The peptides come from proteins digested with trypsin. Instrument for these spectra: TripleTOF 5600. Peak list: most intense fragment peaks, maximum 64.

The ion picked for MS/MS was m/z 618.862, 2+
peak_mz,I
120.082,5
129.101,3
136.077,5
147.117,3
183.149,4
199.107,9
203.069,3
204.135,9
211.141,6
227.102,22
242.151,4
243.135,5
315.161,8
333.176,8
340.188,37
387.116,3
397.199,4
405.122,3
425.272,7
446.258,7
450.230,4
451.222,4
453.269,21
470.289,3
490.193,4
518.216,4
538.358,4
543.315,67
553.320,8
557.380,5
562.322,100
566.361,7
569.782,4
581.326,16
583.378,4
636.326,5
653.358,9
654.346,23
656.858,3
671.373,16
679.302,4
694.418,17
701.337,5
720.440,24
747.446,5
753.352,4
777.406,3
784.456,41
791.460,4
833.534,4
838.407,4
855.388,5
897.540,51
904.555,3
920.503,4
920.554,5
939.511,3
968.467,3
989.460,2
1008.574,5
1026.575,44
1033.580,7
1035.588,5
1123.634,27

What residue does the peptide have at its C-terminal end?
K (lysine).

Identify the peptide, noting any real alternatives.
IPELLQPLEGK
Confidence in the match: secure, 99%

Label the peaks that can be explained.
y_1-18 at 129.101, a_2 at 183.149, internal PE-28 at 199.107, y_2 at 204.135, b_2 at 211.141, internal PE at 227.102, internal LQ at 242.151, internal EL at 243.135, y_3-18 at 315.161, y_3 at 333.176, b_3 at 340.188, a_4 at 425.272, y_4 at 446.258, b_4 at 453.269, a_5 at 538.358, y_5 at 543.315, y_10-18(2+) at 553.320, y_10(2+) at 562.322, b_5 at 566.361, internal PELLQ at 581.326, y_6-18 at 653.358, y_6-17 at 654.346, y_6 at 671.373, b_6 at 694.418, y_7 at 784.456, b_7 at 791.460, y_8 at 897.540, b_8 at 904.555, y_9-18 at 1008.574, y_9 at 1026.575, b_9 at 1033.580, y_10 at 1123.634

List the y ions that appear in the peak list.
y2, y3, y4, y5, y6, y7, y8, y9 and y10.

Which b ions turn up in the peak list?
b2, b3, b4, b5, b6, b7, b8 and b9.